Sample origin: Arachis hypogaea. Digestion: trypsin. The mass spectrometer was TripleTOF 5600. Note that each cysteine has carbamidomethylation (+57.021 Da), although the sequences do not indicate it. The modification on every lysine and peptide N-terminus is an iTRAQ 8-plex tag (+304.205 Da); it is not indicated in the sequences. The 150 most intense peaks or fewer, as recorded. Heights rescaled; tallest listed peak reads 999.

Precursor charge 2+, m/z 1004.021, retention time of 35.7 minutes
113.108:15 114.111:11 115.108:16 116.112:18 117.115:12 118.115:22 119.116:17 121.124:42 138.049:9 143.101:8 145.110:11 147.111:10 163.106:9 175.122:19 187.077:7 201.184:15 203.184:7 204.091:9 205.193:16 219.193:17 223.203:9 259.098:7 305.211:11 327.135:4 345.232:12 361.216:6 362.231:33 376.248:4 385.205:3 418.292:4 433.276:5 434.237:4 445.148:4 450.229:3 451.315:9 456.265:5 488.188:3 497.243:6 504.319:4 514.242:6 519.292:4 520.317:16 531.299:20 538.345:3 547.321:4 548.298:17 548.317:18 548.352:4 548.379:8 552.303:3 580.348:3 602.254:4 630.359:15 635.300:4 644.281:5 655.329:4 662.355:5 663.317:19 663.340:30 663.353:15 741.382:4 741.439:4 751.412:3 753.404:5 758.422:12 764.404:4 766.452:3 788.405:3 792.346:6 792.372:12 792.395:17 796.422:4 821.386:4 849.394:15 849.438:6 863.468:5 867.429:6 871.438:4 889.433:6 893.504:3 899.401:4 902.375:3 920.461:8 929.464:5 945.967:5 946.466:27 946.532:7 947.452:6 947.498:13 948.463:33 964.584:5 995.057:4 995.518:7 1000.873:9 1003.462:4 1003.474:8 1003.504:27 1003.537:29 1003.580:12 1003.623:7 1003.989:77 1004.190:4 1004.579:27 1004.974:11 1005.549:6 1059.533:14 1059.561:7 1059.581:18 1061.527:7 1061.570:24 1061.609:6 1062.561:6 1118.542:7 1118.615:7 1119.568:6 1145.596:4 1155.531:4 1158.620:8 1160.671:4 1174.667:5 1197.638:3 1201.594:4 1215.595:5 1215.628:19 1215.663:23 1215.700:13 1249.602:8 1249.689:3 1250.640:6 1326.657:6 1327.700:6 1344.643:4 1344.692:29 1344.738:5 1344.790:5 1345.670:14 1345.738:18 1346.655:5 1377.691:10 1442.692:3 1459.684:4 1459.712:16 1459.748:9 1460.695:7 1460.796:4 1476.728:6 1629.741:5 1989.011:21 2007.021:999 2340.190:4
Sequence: GWDEGVLGMQVGEVAR 99%
Chemical formula: C80[13C]7H139N24[15N]O27S
Labelled peaks:
parent	2007.021
b1	362.231
b6	948.463
b3	663.340
y13	1344.692
y9	946.466
b7	1061.570
y12	1215.663
reporter ion	118.115
y5	531.299
y1	175.122
reporter ion	116.112
y10	1059.581
b2	548.317
reporter ion	119.116
reporter ion	115.108
a2	520.317
y14	1459.712
y6	630.359
reporter ion	113.108
b5	849.394
reporter ion	117.115
b4	792.372
y7	758.422
reporter ion	114.111
intact tag	305.211
b10	1377.691
b9	1249.602
y11	1158.620
parent-NH3^2	995.518
b11	1476.728
y9-NH3	929.464
y4-H2O	456.265
y7-NH3	741.382
y8-H2O	871.438
y14-NH3	1442.692
y12-H2O	1197.638